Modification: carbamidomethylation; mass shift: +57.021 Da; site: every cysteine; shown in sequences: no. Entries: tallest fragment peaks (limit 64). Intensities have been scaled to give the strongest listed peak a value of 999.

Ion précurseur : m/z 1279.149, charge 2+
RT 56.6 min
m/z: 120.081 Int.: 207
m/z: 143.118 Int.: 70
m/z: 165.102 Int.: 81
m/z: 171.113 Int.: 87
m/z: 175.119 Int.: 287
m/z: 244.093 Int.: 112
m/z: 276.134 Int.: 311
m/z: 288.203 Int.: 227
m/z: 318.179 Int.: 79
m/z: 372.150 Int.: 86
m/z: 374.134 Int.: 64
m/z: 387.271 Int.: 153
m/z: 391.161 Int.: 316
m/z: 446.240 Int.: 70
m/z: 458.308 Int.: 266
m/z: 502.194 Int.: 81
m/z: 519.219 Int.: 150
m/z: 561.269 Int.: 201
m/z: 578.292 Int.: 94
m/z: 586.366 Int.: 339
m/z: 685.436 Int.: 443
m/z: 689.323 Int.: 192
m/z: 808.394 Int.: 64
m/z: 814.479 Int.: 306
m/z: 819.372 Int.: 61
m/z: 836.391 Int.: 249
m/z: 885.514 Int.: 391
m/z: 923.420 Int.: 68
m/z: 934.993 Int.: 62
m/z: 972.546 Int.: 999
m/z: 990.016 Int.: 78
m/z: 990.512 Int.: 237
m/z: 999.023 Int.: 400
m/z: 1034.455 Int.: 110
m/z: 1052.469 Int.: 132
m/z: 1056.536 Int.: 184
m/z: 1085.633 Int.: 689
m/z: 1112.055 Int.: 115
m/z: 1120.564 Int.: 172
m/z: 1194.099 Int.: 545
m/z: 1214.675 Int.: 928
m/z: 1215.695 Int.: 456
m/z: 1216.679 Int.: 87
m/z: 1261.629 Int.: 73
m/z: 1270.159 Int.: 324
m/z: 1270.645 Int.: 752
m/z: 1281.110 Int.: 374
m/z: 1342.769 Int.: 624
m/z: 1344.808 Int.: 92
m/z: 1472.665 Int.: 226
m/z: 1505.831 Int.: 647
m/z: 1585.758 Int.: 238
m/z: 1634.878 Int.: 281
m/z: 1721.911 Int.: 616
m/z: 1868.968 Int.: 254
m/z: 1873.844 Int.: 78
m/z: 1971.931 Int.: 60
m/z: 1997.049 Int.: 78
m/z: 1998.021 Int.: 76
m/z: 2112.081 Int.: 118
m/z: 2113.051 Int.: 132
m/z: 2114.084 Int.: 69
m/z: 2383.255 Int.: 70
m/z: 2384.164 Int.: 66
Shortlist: {"AVFQDQFSEYKELSAEVQAVLR": 0.99}
Modifications: none | Molecular formula: C115H177N29O37 | Theoretical neutral mass: 2556.2860 Da | Bond coverage: 20 of 21 | Species: Homo sapiens | Order taken from the database: A1-V2
Fragment assignments: y1+ = 175.119, y2+ = 288.203, y3+ = 387.271, y4+ = 458.308, y5+ = 586.366, y6+ = 685.436, y7+ = 814.479, y8+ = 885.514, y9+ = 972.546, y10+ = 1085.633, y11+ = 1214.675, y12+ = 1342.769, y13+ = 1505.831, y14+ = 1634.878, y15+ = 1721.911, y16+ = 1868.968, y16++ = 934.993, y17+ = 1997.049, y17++ = 999.023, y18++ = 1056.536, y19++ = 1120.564, y20++ = 1194.099, b2+ = 171.113, b3+ = 318.179, b4+ = 446.240, b5+ = 561.269, b6+ = 689.323, b7+ = 836.391, b8+ = 923.420, b9+ = 1052.469, b12+ = 1472.665, b13+ = 1585.758, b17+ = 1971.931, y17-H2O++ = 990.016, y17-NH3++ = 990.512, y19-NH3++ = 1112.055, b7-NH3+ = 819.372, b9-H2O+ = 1034.455, a2+ = 143.118, a7+ = 808.394, parent-NH3++ = 1270.645, QD internal = 244.093, FQ internal = 276.134, QDQ internal = 372.150, FQD internal = 391.161, FQDQ internal = 519.219, imm. F = 120.081

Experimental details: The sample was obtained from Homo sapiens. The protein sample was treated with trypsin for digestion. Frag. method: HCD.